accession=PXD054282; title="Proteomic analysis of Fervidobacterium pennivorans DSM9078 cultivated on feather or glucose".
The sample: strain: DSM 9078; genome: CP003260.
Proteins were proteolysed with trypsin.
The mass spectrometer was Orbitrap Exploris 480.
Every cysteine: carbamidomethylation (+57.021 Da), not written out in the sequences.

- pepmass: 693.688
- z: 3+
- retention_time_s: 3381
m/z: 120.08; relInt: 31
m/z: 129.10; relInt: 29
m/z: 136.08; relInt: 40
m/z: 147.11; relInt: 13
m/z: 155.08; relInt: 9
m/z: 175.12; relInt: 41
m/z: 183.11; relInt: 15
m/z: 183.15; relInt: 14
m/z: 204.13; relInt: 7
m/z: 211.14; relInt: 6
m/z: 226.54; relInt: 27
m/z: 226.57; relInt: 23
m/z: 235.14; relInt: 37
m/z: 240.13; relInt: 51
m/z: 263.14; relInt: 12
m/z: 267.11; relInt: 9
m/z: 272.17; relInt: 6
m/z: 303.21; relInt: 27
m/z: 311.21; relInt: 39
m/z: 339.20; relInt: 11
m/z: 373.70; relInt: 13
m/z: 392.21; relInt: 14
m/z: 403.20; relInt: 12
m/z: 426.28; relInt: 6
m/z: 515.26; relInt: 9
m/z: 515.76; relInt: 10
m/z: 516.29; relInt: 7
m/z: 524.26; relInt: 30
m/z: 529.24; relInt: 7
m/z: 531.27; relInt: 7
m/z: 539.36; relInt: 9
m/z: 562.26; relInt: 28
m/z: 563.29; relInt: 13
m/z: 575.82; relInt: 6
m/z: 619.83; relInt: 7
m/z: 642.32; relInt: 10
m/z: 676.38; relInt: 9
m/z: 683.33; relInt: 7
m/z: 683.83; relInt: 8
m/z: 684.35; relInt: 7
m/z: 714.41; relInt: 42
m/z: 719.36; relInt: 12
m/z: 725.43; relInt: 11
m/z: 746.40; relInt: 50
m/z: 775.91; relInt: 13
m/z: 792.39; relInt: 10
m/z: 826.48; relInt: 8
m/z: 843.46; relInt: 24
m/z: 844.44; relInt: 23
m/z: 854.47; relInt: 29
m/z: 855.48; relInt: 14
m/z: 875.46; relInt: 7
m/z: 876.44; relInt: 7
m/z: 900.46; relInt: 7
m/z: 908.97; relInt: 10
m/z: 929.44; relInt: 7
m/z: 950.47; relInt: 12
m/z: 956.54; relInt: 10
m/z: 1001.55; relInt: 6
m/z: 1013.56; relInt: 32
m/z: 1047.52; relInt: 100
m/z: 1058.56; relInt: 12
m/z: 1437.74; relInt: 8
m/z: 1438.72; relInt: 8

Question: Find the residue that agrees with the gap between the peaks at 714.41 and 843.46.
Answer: A difference of 129.05 is observed; it matches glutamate (E), residue mass 129.04.

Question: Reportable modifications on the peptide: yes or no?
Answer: No.

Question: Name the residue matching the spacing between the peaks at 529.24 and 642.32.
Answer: The difference is 113.08, which corresponds to leucine or isoleucine (L/I), residue mass 113.08.

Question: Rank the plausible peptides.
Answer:
  YVEHLAESHGIEPSELLR (prob. 99%)

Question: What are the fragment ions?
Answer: 714.41: y6, 175.12: y1, 136.08: imm(Y), 235.14: a2, 1013.56: y9, 562.26: b10++, 843.46: y7, 844.44: y15++, 775.91: y14++, 719.36: y13++, 263.14: b2, 908.97: y16++, 956.54: y8, 642.32: b5, 1437.74: y13, 683.83: b12++ iso1, 900.46: y16-NH3++, 929.44: b8, 529.24: b4, 683.33: b12++, 575.82: y10++

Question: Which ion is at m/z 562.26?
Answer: The annotation at m/z 562.26 is b10++, which stands for the first 10 residues (YVEHLAESHG), charge 2+.

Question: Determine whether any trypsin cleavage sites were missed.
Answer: No missed cleavages.

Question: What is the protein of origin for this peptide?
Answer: Oligopeptide/dipeptide ABC transporter, ATP-binding protein (Ferpe_0406, H9UAK3), residues 118 to 135.

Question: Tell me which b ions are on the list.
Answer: b2, b4, b5, b8, b10 and b12.